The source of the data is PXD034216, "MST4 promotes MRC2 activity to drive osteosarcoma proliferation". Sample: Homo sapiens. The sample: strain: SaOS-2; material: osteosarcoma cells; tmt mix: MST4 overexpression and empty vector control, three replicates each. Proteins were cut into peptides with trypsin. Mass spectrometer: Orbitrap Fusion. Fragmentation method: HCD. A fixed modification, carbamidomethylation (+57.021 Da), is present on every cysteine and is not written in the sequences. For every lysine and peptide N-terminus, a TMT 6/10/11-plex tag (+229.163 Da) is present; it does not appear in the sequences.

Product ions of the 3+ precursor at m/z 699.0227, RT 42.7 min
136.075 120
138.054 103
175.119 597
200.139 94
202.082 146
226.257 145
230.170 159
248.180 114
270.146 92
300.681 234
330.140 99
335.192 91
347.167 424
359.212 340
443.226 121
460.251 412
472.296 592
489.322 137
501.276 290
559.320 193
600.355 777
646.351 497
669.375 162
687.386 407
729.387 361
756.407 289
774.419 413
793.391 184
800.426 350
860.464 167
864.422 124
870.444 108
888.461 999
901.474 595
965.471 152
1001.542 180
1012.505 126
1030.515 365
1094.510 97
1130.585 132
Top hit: EIQSSNLETAM[+15.9949]SVIGDR
ID confidence: 99%
Modified residues: oxidation on M11 | Elemental formula: C83[13C]4H148N23[15N]O33S | Theoretical neutral mass: 2094.0466 Da | Mass error: -0.2 ppm | Intensity explained: 86% | Cleavages seen: 15 of 16 | From protein: Huntingtin-interacting protein K (HYPK, Q9NX55) | Protein positions: 46-62 | Measured neutral mass: 2094.046 Da
Peak identities: [(175.119, "y1"), (347.167, "y3"), (460.251, "y4"), (559.320, "y5"), (646.351, "y6"), (793.391, "y7"), (864.422, "y8"), (965.471, "y9"), (1094.510, "y10"), (359.212, "b1"), (472.296, "b2"), (600.355, "b3"), (687.386, "b4"), (774.419, "b5"), (888.461, "b6"), (1001.542, "b7"), (1130.585, "b8"), (330.140, "y3-NH3"), (443.226, "y4-NH3"), (729.387, "y7-CH4SO"), (800.426, "y8-CH4SO"), (901.474, "y9-CH4SO"), (1030.515, "y10-CH4SO"), (669.375, "b4-H2O"), (756.407, "b5-H2O"), (870.444, "b6-H2O"), (860.464, "a6"), (202.082, "internal-SN"), (230.170, "whole tag")]